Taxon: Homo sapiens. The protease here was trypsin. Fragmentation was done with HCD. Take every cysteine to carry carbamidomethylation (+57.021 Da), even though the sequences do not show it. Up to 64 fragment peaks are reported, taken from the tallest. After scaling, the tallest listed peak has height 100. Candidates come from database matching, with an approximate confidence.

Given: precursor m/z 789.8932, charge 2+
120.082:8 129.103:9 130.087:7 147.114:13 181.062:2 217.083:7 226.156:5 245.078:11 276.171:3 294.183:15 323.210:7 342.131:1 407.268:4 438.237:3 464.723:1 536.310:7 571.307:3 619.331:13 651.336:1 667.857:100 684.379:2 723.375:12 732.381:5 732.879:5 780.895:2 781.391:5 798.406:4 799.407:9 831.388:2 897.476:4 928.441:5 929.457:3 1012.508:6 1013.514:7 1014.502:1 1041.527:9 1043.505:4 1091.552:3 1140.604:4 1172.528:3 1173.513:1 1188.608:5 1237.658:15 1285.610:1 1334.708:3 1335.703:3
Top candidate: DEPPKDVFDELFK (99%)
PTMs: none
Formula: C73H107N15O24
Calculated mass: 1577.7613 Da
Share of listed intensity explained: 88%
Bond coverage: 12 of 12
Protein: Gamma-parvin (PARVG, Q9HBI0)
Protein positions: 191-203
Observed mass: 1577.772 Da
Peaks accounted for:
| m/z | ion |
|---|---|
| 120.08 | F immonium |
| 129.10 | y1-H2O |
| 130.09 | y1-NH3 |
| 147.11 | y1 |
| 217.08 | a2 |
| 226.16 | internal PK |
| 245.08 | b2 |
| 276.17 | y2-H2O |
| 294.18 | y2 |
| 323.21 | internal PPK |
| 342.13 | b3 |
| 407.27 | y3 |
| 438.24 | internal PPKD |
| 464.72 | b8++ |
| 536.31 | y4 |
| 619.33 | y10++ |
| 651.34 | y5 |
| 667.86 | y11++ |
| 684.38 | internal PPKDVF |
| 723.38 | y12-H2O++ |
| 732.38 | y12++ |
| 732.88 | y12++ M+1 |
| 780.90 | precursor-H2O++ |
| 781.39 | y6-NH3 |
| 798.41 | y6 |
| 897.48 | y7 |
| 928.44 | b8 |
| 1012.51 | y8 |
| 1013.51 | y8 M+1 |
| 1140.60 | y9 |
| 1172.53 | b10 |
| 1237.66 | y10 |
| 1285.61 | b11 |
| 1334.71 | y11 |
| 1335.70 | y11 M+1 |